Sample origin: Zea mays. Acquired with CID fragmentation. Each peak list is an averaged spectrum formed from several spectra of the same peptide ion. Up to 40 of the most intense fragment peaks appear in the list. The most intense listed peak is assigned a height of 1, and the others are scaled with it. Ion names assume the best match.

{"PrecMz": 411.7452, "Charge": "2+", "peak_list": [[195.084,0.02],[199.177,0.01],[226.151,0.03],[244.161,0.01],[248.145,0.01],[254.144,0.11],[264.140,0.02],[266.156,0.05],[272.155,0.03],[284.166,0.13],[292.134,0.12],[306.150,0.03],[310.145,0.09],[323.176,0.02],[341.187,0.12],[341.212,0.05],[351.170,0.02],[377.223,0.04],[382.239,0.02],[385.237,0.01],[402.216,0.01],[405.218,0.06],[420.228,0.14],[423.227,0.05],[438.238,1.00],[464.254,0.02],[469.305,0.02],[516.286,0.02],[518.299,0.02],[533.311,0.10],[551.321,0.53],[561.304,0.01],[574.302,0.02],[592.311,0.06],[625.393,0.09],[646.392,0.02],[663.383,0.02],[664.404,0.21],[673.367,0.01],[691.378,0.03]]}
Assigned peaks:
284.166: y2 +HK
341.187: y3 +G
438.238: y4 +P
551.321: y5 +L
664.404: y6 +I
272.155: b3 +GTI
385.237: b4 +L
266.156: y2-H2O
323.176: y3-H2O
420.228: y4-H2O
254.144: b3-H2O
244.161: a3
195.084: internal GH
292.134: internal PGH
405.218: internal LPGH
What it could be:
- GTILPGHK - very strong, 99%
PTMs: none
Share of listed intensity explained: 76%
Order not fixed by the main ion series: G1-T2, H7-K8